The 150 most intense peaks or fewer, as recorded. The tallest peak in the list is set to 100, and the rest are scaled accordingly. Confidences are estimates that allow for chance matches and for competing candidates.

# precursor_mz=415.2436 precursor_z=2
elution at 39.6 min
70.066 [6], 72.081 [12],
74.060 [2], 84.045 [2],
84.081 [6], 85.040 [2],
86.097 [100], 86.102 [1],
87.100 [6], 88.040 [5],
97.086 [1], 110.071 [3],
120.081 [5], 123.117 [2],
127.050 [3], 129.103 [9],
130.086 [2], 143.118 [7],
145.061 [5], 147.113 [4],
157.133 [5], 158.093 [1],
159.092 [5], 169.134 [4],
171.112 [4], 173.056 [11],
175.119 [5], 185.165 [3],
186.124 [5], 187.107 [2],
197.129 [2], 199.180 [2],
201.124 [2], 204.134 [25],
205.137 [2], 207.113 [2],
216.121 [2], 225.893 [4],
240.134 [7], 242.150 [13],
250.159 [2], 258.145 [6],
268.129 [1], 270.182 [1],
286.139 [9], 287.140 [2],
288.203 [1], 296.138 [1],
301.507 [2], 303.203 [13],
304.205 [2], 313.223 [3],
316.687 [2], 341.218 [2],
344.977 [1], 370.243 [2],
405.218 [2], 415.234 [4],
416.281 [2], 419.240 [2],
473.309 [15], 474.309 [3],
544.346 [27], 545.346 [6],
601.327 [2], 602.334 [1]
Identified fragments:
86.10  L/I immonium
544.35  y6
204.13  y2
473.31  y5
303.20  y3
242.15  internal GLA
72.08  V immonium
173.06  b2
129.10  y1-18
286.14  b3
143.12  internal GL-28
258.15  a3
87.10  L/I immonium 13C
84.08  K-17 immonium
545.35  y6 13C
145.06  a2
88.04  a1
186.12  y2-18
147.11  y1
171.11  internal GL
474.31  y5 13C
130.09  y1-17
205.14  y2 13C
341.22  internal AGLV
187.11  y2-17
304.21  y3 13C
287.14  b3 13C
268.13  b3-18
270.18  internal GLV
Peptide: DGLAGLVGK (very high)
PTMs: none; Formula: C36H64N10O12; Theoretical neutral mass: 828.4705 Da; Share of listed intensity explained: 76%; Cleavages seen: 6 of 8; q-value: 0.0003; Measured neutral mass: 828.473 Da; Stretches of unproven order: D1-G2, G5-L6

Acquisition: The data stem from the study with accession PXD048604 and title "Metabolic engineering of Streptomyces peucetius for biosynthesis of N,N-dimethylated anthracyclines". Sample source (organism): Streptomyces peucetius subsp. caesius. The proteins were cleaved with trypsin. Recorded with HCD fragmentation (instrument: Q Exactive HF).